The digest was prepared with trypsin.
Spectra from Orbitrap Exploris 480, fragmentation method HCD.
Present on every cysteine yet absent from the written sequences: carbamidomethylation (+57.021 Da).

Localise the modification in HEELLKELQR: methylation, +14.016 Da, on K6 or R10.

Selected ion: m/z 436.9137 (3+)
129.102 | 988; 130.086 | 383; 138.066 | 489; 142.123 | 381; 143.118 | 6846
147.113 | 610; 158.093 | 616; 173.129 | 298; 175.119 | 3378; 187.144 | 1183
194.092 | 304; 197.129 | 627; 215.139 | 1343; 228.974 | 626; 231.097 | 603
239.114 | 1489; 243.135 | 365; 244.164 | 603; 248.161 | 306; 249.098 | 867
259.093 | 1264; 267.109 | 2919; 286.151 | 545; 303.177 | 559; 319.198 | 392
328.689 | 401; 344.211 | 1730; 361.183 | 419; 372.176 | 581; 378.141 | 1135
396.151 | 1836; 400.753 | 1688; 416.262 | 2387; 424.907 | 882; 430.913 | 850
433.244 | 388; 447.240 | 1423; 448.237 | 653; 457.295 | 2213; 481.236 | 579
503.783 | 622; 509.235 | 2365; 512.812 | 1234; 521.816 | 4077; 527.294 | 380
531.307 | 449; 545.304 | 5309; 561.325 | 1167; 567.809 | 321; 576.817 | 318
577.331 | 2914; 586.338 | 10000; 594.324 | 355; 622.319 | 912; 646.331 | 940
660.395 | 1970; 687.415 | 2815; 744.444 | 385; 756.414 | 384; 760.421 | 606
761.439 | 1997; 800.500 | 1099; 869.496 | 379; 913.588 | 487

Putting the modification on K6 matches y1 at 175.119, y3 at 416.262 and y4 at 545.304; putting it on R10 does not. site: K6 | peptide: HEELLK(me)ELQR.

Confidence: strong, 90%
Ion assignments:
175.119 → y1
303.177 → y2
416.262 → y3
545.304 → y4
687.415 → y5
344.211 → y5^2
800.500 → y6
400.753 → y6^2
913.588 → y7
457.295 → y7^2
521.816 → y8^2
586.338 → y9^2
267.109 → b2
396.151 → b3
509.235 → b4
622.319 → b5
447.240 → b7^2
503.783 → b8^2
567.809 → b9^2
158.093 → y1-NH3
286.151 → y2-NH3
527.294 → y4-H2O
512.812 → y8-H2O^2
577.331 → y9-H2O^2
249.098 → b2-H2O
378.141 → b3-H2O
239.114 → a2
594.324 → a5
430.913 → prec-H2O^3
215.139 → internal-EL-CO
231.097 → internal-EE-CO
243.135 → internal-EL
259.093 → internal-EE
372.176 → internal-EEL